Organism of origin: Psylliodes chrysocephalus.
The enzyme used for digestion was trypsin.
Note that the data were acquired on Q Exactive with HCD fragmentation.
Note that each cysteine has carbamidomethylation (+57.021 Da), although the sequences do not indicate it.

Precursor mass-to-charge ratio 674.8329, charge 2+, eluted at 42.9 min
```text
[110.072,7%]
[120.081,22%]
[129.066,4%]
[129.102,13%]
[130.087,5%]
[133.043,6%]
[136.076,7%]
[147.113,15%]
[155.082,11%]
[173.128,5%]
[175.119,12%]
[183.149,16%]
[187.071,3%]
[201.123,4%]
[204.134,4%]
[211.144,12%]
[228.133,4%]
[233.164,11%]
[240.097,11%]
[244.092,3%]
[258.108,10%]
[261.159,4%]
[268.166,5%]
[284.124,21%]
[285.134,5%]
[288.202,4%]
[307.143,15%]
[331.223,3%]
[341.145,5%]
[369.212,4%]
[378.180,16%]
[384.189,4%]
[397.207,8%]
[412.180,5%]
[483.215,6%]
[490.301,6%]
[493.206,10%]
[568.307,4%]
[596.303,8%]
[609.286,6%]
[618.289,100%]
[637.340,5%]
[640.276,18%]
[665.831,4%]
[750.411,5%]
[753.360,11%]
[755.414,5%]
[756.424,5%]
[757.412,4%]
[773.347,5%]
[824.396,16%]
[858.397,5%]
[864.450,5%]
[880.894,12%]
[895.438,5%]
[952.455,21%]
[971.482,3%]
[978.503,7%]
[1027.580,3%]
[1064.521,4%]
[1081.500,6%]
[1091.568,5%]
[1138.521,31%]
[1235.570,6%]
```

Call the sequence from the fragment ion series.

The precursor m/z of 674.8329 at charge 2+ translates to a neutral mass of 1347.651 Da.

y series, read from the C-terminus, beginning at water plus a proton (19.018):
y1 147.113: +128.095 = K
y2 307.143: +160.030 = C(+57.02)
y3 378.180: +71.037 = A
y4 493.206: +115.026 = D
y5 640.276: +147.070 = F
y6 753.360: +113.084 = L/I
y7 824.396: +71.036 = A
y8 895.438: +71.042 = A
y9 952.455: +57.017 = G
y10 1081.500: +129.045 = E
y11 1138.521: +57.021 = G
y12 1235.570: +97.049 = P
From the last y ion up to MH+: 113.09 = L/I

For the b series, read from the N-terminus and start from a proton (1.007):
b2 211.144: +210.137 = a gap, perhaps L/I + P
b3 268.166: +57.022 = G
b4 397.207: +129.041 = E
b(n) 596.303: +199.096 = a gap, perhaps A + Q
b(n) 971.482: +375.179 = a gap, left open
Last b -> MH+ - H2O (whole peptide): 359.17 = a gap, left open

The spectrum matches LPGEGAALFDACK, whose calculated mass is 1347.649 Da. Caveat: nothing in these steps tells L from I.

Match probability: 0.99
Assigned peaks:
imm F 120.081
internal-GA 129.066
y(1)-H2O 129.102
y(1)-NH3 130.087
imm C(cam) 133.043
y(1) 147.113
internal-PG 155.082
a(2) 183.149
internal-GE 187.071
b(2) 211.144
internal-LF-CO 233.164
internal-EGA-H2O 240.097
internal-GEG 244.092
internal-EGA 258.108
internal-LF 261.159
b(3) 268.166
internal-PGE 284.124
y(2) 307.143
internal-PGEG 341.145
a(4) 369.212
y(3) 378.180
b(4) 397.207
internal-PGEGA 412.180
y(4) 493.206
a(7) 568.307
b(7) 596.303
y(12)-H2O^2 609.286
y(12)^2 618.289
y(5) 640.276
precursor-H2O^2 665.831
y(6) 753.360
y(7) 824.396
y(8) 895.438
y(9) 952.455
b(10) 971.482
y(10) 1081.500
y(11) 1138.521
y(12) 1235.570